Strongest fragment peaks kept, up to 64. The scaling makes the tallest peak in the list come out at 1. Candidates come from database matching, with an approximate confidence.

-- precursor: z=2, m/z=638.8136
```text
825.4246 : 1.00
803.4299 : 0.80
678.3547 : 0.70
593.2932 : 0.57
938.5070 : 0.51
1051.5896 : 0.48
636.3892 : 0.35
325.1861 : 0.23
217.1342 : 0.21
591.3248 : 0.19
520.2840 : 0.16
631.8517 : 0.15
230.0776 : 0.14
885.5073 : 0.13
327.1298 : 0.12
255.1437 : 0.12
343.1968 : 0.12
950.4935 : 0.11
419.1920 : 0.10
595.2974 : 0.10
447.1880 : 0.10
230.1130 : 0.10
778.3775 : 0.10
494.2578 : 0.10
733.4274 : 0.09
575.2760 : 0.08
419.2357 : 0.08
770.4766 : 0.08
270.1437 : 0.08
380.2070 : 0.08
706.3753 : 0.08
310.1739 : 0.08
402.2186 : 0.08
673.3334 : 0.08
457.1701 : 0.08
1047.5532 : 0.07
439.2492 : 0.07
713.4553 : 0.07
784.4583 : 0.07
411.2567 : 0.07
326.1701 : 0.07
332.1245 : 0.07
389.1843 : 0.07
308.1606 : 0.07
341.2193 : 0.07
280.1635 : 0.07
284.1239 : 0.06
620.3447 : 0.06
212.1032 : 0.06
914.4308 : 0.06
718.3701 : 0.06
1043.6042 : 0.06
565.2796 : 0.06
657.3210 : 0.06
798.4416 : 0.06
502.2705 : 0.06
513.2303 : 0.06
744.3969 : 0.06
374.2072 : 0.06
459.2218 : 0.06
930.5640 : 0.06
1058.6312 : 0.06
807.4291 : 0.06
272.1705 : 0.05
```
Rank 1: DNPFPLPDAYK
Estimated confidence: very strong, 99%
Elemental formula: C60H85N13O18 | Theoretical neutral mass: 1275.6136 Da | Share of listed intensity explained: 28% | Backbone bonds with an ion: 6 of 10 | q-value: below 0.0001 | Order taken from the database: D1-N2, P7-A9, Y10-K11
Labelled peaks: 230.0776 [b2] | 284.1239 [internal PDA] | 310.1739 [y2] | 326.1701 [internal LPD] | 327.1298 [b3] | 402.2186 [y7++] | 447.1880 [internal PDAY] | 457.1701 [b4-NH3] | 494.2578 [internal PLPDA] | 575.2760 [y5-H2O] | 593.2932 [y5] | 657.3210 [internal PLPDAY] | 706.3753 [y6] | 803.4299 [y7] | 950.4935 [y8] | 1047.5532 [y9]

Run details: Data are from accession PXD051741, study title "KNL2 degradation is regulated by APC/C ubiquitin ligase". The sample was prepared from Arabidopsis thaliana. The sample: extract: IgG bead affinity purification, in-gel tryptic digest. Protease used: trypsin. Note that the instrument was maXis.